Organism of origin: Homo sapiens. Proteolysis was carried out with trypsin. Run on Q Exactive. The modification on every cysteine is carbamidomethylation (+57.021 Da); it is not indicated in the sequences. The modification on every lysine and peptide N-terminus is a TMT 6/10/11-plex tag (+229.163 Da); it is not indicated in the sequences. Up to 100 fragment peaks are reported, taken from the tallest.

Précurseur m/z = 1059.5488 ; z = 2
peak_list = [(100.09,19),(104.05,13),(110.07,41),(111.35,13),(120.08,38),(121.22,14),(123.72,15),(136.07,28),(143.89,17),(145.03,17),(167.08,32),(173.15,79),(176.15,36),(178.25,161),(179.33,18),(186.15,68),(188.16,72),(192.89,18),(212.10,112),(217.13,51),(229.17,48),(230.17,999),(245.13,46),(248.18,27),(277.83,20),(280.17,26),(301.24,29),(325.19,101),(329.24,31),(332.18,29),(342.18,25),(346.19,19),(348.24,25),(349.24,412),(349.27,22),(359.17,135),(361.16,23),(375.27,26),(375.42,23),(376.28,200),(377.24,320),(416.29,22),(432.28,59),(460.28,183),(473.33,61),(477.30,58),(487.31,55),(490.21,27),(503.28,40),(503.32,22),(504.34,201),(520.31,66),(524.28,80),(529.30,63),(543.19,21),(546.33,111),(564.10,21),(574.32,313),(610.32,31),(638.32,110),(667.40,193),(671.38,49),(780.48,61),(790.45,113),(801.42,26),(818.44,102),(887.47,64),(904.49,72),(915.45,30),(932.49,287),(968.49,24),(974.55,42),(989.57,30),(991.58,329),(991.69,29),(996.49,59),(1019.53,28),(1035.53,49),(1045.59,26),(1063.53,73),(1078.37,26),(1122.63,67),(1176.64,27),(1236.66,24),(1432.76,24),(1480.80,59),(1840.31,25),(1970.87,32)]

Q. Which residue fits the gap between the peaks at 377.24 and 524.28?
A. A residue mass of 147.04, that of methionine (M) with oxidation, matches the observed gap of 147.04.

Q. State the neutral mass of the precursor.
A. Mass (neutral) 2117.083 Da, computed as (m/z − 1.00728) × 2.

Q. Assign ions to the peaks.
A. 376.28 is y1 +K, 504.34 is y2 +Q, 667.40 is y3 +Y, 780.48 is y4 +L, 991.58 is y6 +PN, 1122.63 is y7 +M, 1236.66 is y8 +N, 1480.80 is y10 +PF, 377.24 is b1 +F, 524.28 is b2 +M[Oxidation], 638.32 is b3 +N, 996.49 is b6 +PFN, 487.31 is y2-NH3, 974.55 is y6-NH3, 460.28 is b2-CH4SO, 574.32 is b3-CH4SO, 671.38 is b4-CH4SO, 818.44 is b5-CH4SO, 932.49 is b6-CH4SO, 1063.53 is b7-CH4SO, 349.24 is a1, 610.32 is a3, 968.49 is a6, 325.19 is int PNL, 359.17 is int NPF, 490.21 is int PFNM, 230.17 is cleaved tag

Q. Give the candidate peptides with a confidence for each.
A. FM[Oxidation]NPFNMPNLYQK
Reliability: almost certain
Alternative assignments: n/a